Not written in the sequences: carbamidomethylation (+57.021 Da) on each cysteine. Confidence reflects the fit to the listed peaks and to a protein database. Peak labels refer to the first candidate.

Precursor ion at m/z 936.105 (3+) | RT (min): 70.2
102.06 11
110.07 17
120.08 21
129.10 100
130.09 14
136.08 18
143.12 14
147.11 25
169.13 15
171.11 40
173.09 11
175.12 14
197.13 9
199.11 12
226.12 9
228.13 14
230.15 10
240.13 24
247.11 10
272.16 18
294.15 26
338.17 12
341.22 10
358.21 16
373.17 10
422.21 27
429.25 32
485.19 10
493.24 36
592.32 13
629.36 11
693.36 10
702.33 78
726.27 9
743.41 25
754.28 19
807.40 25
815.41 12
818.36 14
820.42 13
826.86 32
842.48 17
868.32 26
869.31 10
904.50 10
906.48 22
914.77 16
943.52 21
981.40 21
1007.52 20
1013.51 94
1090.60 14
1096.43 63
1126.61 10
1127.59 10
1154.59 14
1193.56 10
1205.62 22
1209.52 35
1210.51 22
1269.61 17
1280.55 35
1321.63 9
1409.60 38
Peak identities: y1+ = 147.11 | y2+ = 294.15 | y4+ = 422.21 | y5+ = 493.24 | y6+ = 592.32 | y7+ = 693.36 | y8+ = 807.40 | y9+ = 906.48 | y10+ = 1007.52 | y11+ = 1154.59 | y12+ = 1269.61 | b6+ = 754.28 | b7+ = 868.32 | b8+ = 981.40 | b9+ = 1096.43 | b10+ = 1209.52 | b11+ = 1280.55 | b12+ = 1409.60 | b14++ = 826.86 | y1-H2O+ = 129.10 | y1-NH3+ = 130.09 | y2-CH4SO+ = 230.15 | y4-CH4SO+ = 358.21 | y5-CH4SO+ = 429.25 | y7-CH4SO+ = 629.36 | y8-CH4SO+ = 743.41 | y9-CH4SO+ = 842.48 | y10-CH4SO+ = 943.52 | y12-CH4SO+ = 1205.62 | precursor-CH4SO+++ = 914.77 | int(VA-CO) = 143.12 | int(VA) = 171.11 | int(NL) = 228.13 | int(TVA) = 272.16 | int(EKD) = 373.17 | immonium E = 102.06 | immonium H = 110.07 | immonium F = 120.08
Sequences that fit: {"(-17.03)-QFDQDHNLDLAEKDFTVNTVAGAM(+15.99)K": "99%"}
Mods: cyclisation to pyroglutamate on the N-terminus and oxidation on M24 | Calculated mass: 2805.2916 Da | Matched intensity: 66% | Precursor neutral mass: 2805.293 Da

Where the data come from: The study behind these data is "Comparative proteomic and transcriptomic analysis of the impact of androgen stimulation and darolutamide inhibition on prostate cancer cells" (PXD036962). The sample is from Homo sapiens. Experimental condition: strain: VCaP; material: prostate cancer cell line. Cleaved with trypsin. How were the spectra acquired? On Q Exactive Plus, using HCD.